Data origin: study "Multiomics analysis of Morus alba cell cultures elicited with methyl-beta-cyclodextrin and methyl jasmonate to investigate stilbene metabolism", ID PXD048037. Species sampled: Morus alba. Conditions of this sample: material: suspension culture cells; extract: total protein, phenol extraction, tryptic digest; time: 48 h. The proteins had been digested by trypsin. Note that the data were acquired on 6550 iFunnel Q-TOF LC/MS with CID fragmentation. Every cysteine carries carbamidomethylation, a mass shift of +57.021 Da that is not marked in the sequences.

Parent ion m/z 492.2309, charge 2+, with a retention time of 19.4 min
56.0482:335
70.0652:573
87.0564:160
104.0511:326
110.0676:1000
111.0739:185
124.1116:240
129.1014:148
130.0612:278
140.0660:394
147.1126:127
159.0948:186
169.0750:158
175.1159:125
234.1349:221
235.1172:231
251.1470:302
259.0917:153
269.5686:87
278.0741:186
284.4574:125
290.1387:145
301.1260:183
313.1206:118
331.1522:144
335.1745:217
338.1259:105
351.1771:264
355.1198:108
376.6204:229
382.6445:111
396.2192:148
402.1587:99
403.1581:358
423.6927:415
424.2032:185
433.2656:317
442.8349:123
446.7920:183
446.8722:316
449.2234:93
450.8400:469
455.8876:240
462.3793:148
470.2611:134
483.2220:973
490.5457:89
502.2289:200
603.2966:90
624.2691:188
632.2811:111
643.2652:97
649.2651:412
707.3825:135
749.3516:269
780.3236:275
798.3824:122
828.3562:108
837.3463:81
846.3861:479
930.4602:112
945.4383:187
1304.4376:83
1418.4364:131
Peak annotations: 70.0652 = immonium P; 87.0564 = immonium N; 104.0511 = immonium M; 129.1014 = y1-H2O+; 147.1126 = y1+; 235.1172 = b2+; 331.1522 = b3-H2O+; 335.1745 = y3+; 423.6927 = y7++; 449.2234 = y4+; 483.2220 = parent-H2O++; 643.2652 = PNWNM internal; 749.3516 = y6+; 780.3236 = b6+; 837.3463 = b7+; 846.3861 = y7+
Best candidate: HPNWNMGK (99%)
Mods: none | Elemental formula: C43H62N14O11S | Calculated monoisotopic mass: 982.4443 Da | Precursor error: +3.0 ppm | Explained intensity: 32% | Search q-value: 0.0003